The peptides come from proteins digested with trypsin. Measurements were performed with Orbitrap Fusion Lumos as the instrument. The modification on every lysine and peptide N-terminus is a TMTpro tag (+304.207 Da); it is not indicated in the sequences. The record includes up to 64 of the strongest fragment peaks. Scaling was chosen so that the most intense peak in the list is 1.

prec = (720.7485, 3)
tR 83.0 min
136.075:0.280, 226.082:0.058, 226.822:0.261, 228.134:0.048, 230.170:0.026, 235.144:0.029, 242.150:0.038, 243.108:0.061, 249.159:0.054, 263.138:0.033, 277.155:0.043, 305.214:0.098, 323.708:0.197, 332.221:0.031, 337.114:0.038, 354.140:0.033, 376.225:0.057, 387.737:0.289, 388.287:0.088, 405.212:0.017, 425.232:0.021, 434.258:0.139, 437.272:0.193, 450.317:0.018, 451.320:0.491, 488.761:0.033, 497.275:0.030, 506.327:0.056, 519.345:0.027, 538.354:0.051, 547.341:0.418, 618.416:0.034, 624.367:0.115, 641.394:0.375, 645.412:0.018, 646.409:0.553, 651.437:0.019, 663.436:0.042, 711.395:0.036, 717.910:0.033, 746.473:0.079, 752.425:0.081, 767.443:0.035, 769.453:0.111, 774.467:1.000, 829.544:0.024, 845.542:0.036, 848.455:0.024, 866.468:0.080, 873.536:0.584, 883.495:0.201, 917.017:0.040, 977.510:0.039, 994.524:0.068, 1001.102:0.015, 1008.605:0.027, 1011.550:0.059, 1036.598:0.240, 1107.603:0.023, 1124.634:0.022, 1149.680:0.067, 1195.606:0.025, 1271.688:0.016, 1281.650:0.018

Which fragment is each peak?
136.075: immonium Y
228.134: int VQ
235.144: int VY-CO
242.150: int LQ
243.108: int QN
249.159: int YL-CO
263.138: int VY
277.155: int YL
305.214: tag ion
376.225: int VYL
405.212: int YLQ
434.258: b1
451.320: y1
519.345: a2
547.341: b2
618.416: a3
624.367: y2-NH3
641.394: y2
646.409: b3
746.473: a4
752.425: y3-NH3
769.453: y3
774.467: b4
845.542: a5
866.468: y4-NH3
873.536: b5
883.495: y4
994.524: y5-NH3
1008.605: a6
1011.550: y5
1036.598: b6
1107.603: y6-NH3
1124.634: y6
1149.680: b7

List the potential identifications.
ELVQVYLQNQW(+3.99)K
Confidence: 0.90

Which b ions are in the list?
b1, b2, b3, b4, b5, b6 and b7.

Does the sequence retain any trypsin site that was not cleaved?
No missed cleavages.